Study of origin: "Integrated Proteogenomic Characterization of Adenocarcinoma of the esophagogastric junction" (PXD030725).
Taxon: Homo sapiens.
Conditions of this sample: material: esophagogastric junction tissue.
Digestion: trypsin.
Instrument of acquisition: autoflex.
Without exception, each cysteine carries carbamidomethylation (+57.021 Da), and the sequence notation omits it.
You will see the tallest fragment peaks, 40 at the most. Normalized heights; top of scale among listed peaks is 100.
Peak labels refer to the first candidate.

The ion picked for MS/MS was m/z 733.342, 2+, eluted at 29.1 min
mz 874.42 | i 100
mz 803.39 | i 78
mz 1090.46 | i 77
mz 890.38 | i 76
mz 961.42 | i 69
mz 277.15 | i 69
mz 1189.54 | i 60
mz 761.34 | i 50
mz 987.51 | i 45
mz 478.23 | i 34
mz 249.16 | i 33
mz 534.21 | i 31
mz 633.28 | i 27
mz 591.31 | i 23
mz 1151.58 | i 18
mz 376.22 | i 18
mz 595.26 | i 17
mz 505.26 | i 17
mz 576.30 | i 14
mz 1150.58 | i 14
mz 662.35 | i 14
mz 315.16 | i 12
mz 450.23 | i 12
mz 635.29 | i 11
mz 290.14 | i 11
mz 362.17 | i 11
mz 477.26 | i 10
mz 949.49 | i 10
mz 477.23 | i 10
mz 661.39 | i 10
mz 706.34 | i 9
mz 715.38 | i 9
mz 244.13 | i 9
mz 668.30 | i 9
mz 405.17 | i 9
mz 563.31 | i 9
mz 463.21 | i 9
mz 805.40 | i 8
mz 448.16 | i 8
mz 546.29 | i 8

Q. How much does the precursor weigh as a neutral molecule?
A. First m/z − 1.00728, then × 2: 1464.669 Da.

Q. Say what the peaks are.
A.
- a2, 249.16
- b2, 277.15
- y2, 290.14
- b3, 376.22
- y3, 405.17
- internal-YVEA, 463.21
- a4, 477.26
- b4, 505.26
- y4, 534.21
- b5, 576.30
- y10++, 595.26
- y5, 633.28
- y11-NH3++, 668.30
- y6, 761.34
- y7, 890.38
- y8, 961.42
- y9, 1090.46
- y10, 1189.54

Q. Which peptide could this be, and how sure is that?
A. IYVEAEQVEDDR
Certainty: confident, 99%

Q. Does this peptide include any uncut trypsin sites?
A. Count: 0.

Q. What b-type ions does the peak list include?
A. b2, b3, b4 and b5.